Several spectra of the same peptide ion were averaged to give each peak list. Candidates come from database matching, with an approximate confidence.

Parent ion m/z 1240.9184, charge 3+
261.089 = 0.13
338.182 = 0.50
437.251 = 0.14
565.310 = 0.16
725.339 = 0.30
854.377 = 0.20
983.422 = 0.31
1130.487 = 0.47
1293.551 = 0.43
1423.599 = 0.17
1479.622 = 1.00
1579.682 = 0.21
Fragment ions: 1479.622 y11 | 338.182 y2 | 1130.487 y8 | 1293.551 y9 | 983.422 y7 | 725.339 y5 | 854.377 y6 | 565.310 y4 | 437.251 y3 | 261.089 ME internal
Candidate: VVMEKPLGTSLATSQEIN[Deamidated]DQVGEYFEEC[Carbamidomethyl]QVYR
Confidence in the match: moderate, 80%
Other candidates: VVMEKPLGTSLATSQ[Deamidated]EINDQVGEYFEEC[Carbamidomethyl]QVYR - very low, 5%; something unlisted - very low, 15%
Source protein: Glucose-6-phosphate 1-dehydrogenase (zwf, P0AC53)
Protein positions: 143-174
Protein's organism: Escherichia coli

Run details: Species sampled: Escherichia coli. Fragmentation mode: HCD.